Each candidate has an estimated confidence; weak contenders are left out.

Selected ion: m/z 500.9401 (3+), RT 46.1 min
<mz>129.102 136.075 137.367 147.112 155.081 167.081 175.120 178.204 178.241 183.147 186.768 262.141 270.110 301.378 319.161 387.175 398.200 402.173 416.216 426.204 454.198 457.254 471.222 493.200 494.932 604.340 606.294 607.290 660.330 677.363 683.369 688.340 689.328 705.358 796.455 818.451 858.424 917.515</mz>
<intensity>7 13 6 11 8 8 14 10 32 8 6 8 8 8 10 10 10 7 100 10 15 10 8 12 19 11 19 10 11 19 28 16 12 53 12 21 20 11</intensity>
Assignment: QDNILVIGPIPGDK with a sodium ion in place of a proton (+21.982 Da) (unlocalised)
Match confidence: 90%
Protein match: Cytochrome f (petA, M9PQX6) | Neutral mass: 1499.798 Da
Peak identities: 147.11 = y1; 262.14 = y2; 319.16 = y3; 416.22 = y4; 683.37 = y7; 796.46 = y8; 493.20 = b4; 606.29 = b5; 705.36 = b6; 818.45 = b7; 129.10 = y1-H2O; 398.20 = y4-H2O; 688.34 = b6-NH3; 858.42 = b8-NH3; 677.36 = a6; 494.93 = parent-H2O+++; 155.08 = internal-GP; 270.11 = internal-PGD

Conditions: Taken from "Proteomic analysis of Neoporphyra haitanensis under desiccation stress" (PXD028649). organism=Pyropia haitanensis. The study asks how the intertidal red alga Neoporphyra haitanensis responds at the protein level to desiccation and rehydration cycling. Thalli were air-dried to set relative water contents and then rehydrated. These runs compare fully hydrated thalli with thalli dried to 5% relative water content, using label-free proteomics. Recorded for this sample: material: thalli; treatment: desiccation to 5% relative water content. Enzyme: trypsin. The spectra come from Orbitrap Fusion Lumos, and fragmentation was by HCD.